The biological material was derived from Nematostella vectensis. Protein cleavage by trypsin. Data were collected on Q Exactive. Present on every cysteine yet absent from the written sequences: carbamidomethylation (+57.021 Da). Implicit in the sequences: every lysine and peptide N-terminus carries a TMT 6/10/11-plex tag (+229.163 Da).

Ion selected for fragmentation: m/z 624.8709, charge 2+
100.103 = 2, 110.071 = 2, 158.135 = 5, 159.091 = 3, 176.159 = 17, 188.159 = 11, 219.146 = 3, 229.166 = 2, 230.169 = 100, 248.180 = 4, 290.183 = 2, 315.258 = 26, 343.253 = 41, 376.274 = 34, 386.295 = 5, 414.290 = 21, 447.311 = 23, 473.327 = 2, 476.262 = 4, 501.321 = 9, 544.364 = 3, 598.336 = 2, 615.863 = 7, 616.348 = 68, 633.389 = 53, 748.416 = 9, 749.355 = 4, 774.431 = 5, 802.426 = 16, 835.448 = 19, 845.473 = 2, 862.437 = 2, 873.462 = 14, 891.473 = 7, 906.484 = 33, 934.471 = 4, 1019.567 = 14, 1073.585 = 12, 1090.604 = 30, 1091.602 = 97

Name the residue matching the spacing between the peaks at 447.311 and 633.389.
The residue matching the gap of 186.078 is tryptophan (W), residue mass 186.079.

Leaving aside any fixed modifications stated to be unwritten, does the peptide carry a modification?
The answer is no.

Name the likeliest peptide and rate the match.
LASDWAK
Estimated confidence: near certain
Competing matches: none close

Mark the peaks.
{"y1": 376.274, "y2": 447.311, "y3": 633.389, "y4": 748.416, "y5": 835.448, "y6": 906.484, "b1": 343.253, "b2": 414.290, "b3": 501.321, "b4": 616.348, "b5": 802.426, "b6": 873.462, "b4-H2O": 598.336, "a1": 315.258, "a2": 386.295, "a3": 473.327, "a5": 774.431, "a6": 845.473, "prec-H2O++": 615.863, "imm W": 159.091, "whole tag": 230.169}

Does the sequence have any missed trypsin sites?
Count: 0.

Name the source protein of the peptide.
NACHT domain-containing protein (NEMVEDRAFT_v1g219373, A7SY65), residues 348 to 354 (shared; other genes: 1).

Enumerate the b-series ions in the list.
b1, b2, b3, b4, b5 and b6.